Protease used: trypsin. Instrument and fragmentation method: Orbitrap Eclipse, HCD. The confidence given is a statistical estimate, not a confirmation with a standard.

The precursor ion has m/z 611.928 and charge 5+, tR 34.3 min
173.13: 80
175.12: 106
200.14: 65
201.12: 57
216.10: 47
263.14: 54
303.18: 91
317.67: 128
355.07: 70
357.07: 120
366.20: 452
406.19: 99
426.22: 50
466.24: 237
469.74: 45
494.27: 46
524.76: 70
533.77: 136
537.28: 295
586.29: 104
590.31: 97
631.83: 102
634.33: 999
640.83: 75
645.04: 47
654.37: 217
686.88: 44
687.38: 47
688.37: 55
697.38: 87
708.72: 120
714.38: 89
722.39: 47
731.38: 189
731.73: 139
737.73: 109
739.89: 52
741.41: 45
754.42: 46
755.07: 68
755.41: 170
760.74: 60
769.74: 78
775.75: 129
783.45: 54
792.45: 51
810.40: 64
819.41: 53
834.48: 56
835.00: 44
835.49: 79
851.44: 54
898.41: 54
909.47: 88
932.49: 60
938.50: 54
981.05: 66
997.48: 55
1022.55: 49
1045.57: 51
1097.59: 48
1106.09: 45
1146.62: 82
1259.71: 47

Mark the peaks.
175.12 y1
303.18 y3
466.24 y4
537.28 y5
634.33 y6
317.67 y6 2+
731.38 y7
366.20 y7 2+
714.38 b8
851.44 b9
426.22 b9 2+
469.74 b10 2+
533.77 b11 2+
590.31 b12 2+
640.83 b13 2+
697.38 b14 2+
981.05 b19 2+
654.37 b19 3+
708.72 b20 3+
1106.09 b21 2+
737.73 b21 3+
775.75 b22 3+
524.76 b11-H2O 2+
631.83 b13-H2O 2+
688.37 b14-H2O 2+
1097.59 b21-NH3 2+
216.10 a3
200.14 int. KA

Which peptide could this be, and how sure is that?
* N[+0.9840]GATKAAVHSQLTLLIRGQYSNPPAYGAR 95%

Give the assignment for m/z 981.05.
m/z 981.05 corresponds to b19 2+, i.e. the first 19 residues (NGATKAAVHSQLTLLIRGQ), charge 2+.

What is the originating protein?
Aspartate aminotransferase, cytoplasmic (Got1, Q8IHB4), residues 301 to 329.

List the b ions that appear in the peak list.
b8, b9, b10, b11, b12, b13, b14, b19, b20, b21 and b22.